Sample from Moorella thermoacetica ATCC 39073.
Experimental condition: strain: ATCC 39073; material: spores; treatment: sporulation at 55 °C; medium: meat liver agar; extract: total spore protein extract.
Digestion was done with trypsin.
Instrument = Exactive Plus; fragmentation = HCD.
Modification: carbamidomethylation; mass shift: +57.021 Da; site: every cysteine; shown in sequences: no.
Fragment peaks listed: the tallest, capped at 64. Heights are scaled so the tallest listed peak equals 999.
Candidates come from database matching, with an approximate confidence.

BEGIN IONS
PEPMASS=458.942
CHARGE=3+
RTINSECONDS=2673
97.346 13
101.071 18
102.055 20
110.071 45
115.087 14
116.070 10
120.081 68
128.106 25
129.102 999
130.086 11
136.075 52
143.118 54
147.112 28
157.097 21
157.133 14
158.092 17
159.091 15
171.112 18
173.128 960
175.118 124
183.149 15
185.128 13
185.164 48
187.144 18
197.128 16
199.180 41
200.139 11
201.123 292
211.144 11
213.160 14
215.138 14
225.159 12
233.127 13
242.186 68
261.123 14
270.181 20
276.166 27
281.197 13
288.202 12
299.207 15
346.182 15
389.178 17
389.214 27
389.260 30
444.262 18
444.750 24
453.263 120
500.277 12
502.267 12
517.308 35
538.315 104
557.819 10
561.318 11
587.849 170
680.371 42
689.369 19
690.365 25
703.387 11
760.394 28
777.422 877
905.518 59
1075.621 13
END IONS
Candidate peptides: {"SLVGLKPYQITR": "99%"}
PTMs: none | Molecular formula: C63H107N17O17 | Calculated mass: 1373.8031 Da | Explained intensity: 89% | Cleavages seen: 8 of 11 | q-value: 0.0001 | Order not shown by the fragments: S1-L2, G4-L5, Q9-I10
Peak assignments: 101.07 is Imm-Q; 129.10 is VG-CO internal; 136.08 is Imm-Y; 143.12 is GL-CO internal; 157.10 is VG internal; 158.09 is y_1-NH3; 171.11 is GL internal; 173.13 is a_2; 175.12 is y_1; 185.16 is LV-CO internal; 187.14 is IT-CO internal; 197.13 is IT-H2O internal; 201.12 is b_2; 213.16 is LV internal; 215.14 is IT internal; 233.13 is PY-CO internal; 242.19 is LK internal; 261.12 is PY internal; 270.18 is LVG internal; 276.17 is y_2; 299.21 is GLK internal; 389.18 is PYQ internal; 389.21 is y_6++; 444.75 is y_7-NH3++; 453.26 is y_7++; 500.28 is y_4-NH3; 502.27 is PYQI internal; 517.31 is y_4; 538.32 is y_9++; 587.85 is y_10++; 680.37 is y_5; 760.39 is y_6-NH3; 777.42 is y_6; 905.52 is y_7; 1075.62 is y_9